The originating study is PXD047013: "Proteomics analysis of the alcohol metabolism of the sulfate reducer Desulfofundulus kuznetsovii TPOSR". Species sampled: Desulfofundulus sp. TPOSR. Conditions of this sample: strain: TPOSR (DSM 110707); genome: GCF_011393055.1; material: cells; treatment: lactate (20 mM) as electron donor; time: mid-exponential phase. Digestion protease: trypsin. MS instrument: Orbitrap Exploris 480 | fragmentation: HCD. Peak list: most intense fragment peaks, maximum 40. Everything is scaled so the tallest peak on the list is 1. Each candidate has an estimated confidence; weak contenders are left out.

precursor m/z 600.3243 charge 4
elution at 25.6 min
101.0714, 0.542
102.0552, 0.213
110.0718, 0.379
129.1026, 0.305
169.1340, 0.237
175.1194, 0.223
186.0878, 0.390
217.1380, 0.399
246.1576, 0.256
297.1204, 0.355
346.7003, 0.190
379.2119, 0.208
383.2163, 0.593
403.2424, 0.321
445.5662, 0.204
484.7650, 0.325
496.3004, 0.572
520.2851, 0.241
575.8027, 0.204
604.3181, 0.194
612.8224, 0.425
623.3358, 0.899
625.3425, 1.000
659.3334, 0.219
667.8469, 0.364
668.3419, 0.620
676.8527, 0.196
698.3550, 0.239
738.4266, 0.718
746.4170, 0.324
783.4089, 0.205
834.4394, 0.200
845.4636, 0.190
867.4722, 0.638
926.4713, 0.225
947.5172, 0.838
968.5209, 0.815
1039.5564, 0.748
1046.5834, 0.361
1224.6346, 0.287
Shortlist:
* IMLHQPLGGVQGQATEIEIHAR, 0.99
Mods: none
Molecular formula: C104H172N32O31S
Precursor mass error: +3.9 ppm
Matched intensity: 80%
Cleavages seen: 14 of 21
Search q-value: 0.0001
Peak annotations: {"Q immonium": 101.0714, "E immonium": 102.0552, "H immonium": 110.0718, "y1": 175.1194, "internal-QG": 186.0878, "a2": 217.1380, "y2": 246.1576, "internal-LHQ": 379.2119, "y3": 383.2163, "y8^2": 484.7650, "y4": 496.3004, "y9^2": 520.2851, "y10-NH3^2": 575.8027, "y11^2": 612.8224, "b5": 623.3358, "y5": 625.3425, "y12-H2O^2": 667.8469, "y12-NH3^2": 668.3419, "y12^2": 676.8527, "y6": 738.4266, "y15^2": 783.4089, "y7": 867.4722, "b9": 947.5172, "y8": 968.5209, "y9": 1039.5564, "b10": 1046.5834, "y11": 1224.6346}